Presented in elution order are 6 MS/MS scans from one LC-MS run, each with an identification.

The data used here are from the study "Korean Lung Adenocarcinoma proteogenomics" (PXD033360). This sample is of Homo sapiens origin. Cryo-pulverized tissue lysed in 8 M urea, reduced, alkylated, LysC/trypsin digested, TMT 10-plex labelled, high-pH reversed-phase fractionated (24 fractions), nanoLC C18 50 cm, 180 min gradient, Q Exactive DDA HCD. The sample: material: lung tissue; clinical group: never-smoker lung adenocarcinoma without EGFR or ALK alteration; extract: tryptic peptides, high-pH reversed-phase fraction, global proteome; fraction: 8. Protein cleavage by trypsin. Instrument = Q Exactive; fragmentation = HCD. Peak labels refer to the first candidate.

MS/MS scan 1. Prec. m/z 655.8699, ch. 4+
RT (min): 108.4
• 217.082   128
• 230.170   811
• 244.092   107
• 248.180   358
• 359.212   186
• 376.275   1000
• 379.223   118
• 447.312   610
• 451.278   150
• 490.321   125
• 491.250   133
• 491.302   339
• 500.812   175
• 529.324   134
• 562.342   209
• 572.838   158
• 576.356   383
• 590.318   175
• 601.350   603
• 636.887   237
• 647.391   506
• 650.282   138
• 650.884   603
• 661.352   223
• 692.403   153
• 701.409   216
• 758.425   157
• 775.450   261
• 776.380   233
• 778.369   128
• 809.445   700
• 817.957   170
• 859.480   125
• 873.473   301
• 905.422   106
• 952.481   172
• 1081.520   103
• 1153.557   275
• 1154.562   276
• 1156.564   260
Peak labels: TD internal (217.082), tag ion (230.170), DQ internal (244.092), b1 (359.212), y1 (376.275), y5-H2O(2+) (379.223), y2 (447.312), b4(2+) (451.278), b5(2+) (500.812), b6(2+) (529.324), b7(2+) (572.838), y3 (576.356), b8(2+) (601.350), y4 (647.391), b9(2+) (650.884), b10-H2O(2+) (692.403), b10(2+) (701.409), y5-NH3 (758.425), y5 (775.450), b12(2+) (809.445), b13(2+) (873.473)
ID: [TMT6plex]-EGK[TMT6plex]QVGSGVTTDQVQAEAK[TMT6plex] as its M+1 isotope
P(correct): 99%
Could also be: none
Monoisotopic mass: 2618.4484 Da; Bond coverage: 15 of 18; Measured neutral mass: 2619.450 Da (M+1 peak)

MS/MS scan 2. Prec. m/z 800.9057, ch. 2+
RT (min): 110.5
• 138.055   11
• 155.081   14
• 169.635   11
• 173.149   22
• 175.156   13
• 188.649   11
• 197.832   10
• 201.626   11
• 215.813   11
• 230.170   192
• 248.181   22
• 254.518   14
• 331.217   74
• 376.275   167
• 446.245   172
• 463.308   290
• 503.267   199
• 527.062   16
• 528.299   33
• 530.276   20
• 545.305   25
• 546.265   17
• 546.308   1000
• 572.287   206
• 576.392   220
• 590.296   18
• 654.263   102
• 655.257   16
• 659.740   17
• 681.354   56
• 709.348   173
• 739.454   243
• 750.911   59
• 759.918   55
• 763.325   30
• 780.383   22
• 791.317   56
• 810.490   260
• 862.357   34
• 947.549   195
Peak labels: tag ion (230.170), b1 (331.217), y1 (376.275), b2 (446.245), y2 (463.308), b3 (503.267), y3 (576.392), b4 (654.263), y4 (739.454), a5 (763.325), b5 (791.317), y5 (810.490), b6 (862.357), y6 (947.549)
ID: [TMT6plex]-TDGC[Trioxidation]HAYLSK[TMT6plex]
P(correct): 90%
Could also be: none
Monoisotopic mass: 1599.7969 Da; Error: -0.0 ppm; Bond coverage: 9 of 9; Measured neutral mass: 1599.797 Da

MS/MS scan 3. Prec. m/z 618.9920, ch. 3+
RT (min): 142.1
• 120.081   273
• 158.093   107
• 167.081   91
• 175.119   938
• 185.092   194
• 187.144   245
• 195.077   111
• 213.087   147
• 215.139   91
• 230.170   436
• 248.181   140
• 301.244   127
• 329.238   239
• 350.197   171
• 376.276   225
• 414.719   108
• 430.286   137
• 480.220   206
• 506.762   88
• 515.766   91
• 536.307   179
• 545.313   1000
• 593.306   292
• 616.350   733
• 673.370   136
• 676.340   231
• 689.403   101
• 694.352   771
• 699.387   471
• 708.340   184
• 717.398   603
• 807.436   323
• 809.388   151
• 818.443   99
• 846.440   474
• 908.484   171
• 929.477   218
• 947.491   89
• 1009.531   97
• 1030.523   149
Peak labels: y1-NH3 (158.093), y1 (175.119), TI-CO internal (187.144), TI internal (215.139), tag ion (230.170), a1 (301.244), b1 (329.238), b2 (430.286), y3 (480.220), b3 (545.313), y4 (593.306), b4 (616.350), y5-H2O (676.340), a5 (689.403), y5 (694.352), b5-H2O (699.387), b5 (717.398), y6 (807.436), a6 (818.443), b6 (846.440), y7 (908.484), b7-H2O (929.477), b7 (947.491), y8 (1009.531), b8-H2O (1030.523)
ID: [TMT6plex]-VTDATETTITISW[Dioxidation]R
P(correct): 90%
Could also be: none
Monoisotopic mass: 1853.9574 Da; Error: -1.7 ppm; Bond coverage: 12 of 13; Measured neutral mass: 1853.954 Da

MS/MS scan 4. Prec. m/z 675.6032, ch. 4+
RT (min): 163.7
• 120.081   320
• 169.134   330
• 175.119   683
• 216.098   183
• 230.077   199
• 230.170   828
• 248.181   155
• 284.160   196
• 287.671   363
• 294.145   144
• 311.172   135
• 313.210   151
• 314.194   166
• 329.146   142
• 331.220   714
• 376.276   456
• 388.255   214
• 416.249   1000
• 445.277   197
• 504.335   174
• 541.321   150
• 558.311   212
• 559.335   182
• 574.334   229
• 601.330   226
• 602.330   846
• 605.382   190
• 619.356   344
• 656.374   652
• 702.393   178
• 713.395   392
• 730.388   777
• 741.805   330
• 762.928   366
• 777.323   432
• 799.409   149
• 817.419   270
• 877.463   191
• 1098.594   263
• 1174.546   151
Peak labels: y1 (175.119), QS internal (216.098), ND internal (230.077), tag ion (230.170), PVS internal (284.160), VNP internal (311.172), y2-H2O (313.210), y2-NH3 (314.194), NDV internal (329.146), y2 (331.220), a1 (388.255), b1 (416.249), y4-H2O (541.321), y9(2+) (558.311), y4 (559.335), a2 (574.334), b2 (602.330), y11(2+) (656.374), a3 (702.393), y12(2+) (713.395), b3 (730.388), y13(2+) (762.928), b4-H2O (799.409), b4 (817.419), y15(2+) (877.463), y9-NH3 (1098.594), b7 (1174.546)
ID: [TMT6plex]-WWQSQNDVNPVSLQLDLDRR as its M+1 isotope
P(correct): 99%
Could also be: none
Monoisotopic mass: 2697.3826 Da; Bond coverage: 12 of 19; Measured neutral mass: 2698.384 Da (M+1 peak)

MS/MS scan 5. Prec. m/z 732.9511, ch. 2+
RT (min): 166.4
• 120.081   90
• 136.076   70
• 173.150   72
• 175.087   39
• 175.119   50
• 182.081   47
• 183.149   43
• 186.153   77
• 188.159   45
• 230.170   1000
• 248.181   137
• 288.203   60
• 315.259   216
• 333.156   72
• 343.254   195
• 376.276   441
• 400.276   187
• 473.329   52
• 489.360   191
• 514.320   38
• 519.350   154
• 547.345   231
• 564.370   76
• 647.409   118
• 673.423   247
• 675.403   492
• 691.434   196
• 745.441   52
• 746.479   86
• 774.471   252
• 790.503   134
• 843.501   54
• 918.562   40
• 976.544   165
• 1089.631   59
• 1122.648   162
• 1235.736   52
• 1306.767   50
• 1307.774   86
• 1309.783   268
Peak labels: imm. F (120.081), tag ion (230.170), a1 (315.259), GFQ internal (333.156), b1 (343.254), y1 (376.276), b2 (400.276), y2 (489.360), a3 (519.350), b3 (547.345), a4 (647.409), y3-H2O (673.423), b4 (675.403), y3 (691.434), a5 (746.479), b5 (774.471), y4 (790.503), y5 (918.562), b6 (976.544), b7 (1089.631), y7 (1122.648)
ID: [TMT6plex]-LGFQVW[Oxidation]LK[TMT6plex]
P(correct): 90%
Could also be: none
Monoisotopic mass: 1463.8906 Da; Error: -2.0 ppm; Bond coverage: 7 of 7; Measured neutral mass: 1463.888 Da

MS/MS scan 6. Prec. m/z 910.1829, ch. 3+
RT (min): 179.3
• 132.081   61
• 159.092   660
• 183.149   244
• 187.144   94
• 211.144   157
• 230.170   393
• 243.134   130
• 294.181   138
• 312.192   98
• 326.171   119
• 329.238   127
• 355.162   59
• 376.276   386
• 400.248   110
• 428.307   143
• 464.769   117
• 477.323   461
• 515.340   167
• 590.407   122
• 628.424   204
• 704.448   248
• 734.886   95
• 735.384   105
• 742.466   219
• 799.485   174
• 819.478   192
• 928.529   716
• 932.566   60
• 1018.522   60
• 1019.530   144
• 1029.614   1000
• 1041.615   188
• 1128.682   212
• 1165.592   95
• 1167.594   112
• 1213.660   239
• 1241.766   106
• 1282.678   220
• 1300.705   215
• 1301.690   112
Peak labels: imm. W (159.092), PL-CO internal (183.149), PL internal (211.144), tag ion (230.170), EL internal (243.134), PLD internal (326.171), b1 (329.238), y1 (376.276), b2 (428.307), y2 (477.323), b3 (515.340), y3 (590.407), b4 (628.424), y4 (704.448), b5 (742.466), b6 (799.485), y5 (819.478), b7 (928.529), y6 (932.566), y7 (1029.614), b8 (1041.615), y8 (1128.682), b10 (1213.660), y9 (1241.766), b11-H2O (1282.678), b11 (1300.705)
ID: [TMT6plex]-VVSLNGELGDSWIVPLDNLTK[TMT6plex] as its M+1 isotope
P(correct): 99%
Could also be: none
Monoisotopic mass: 2726.5260 Da; Bond coverage: 19 of 20; Measured neutral mass: 2727.527 Da (M+1 peak)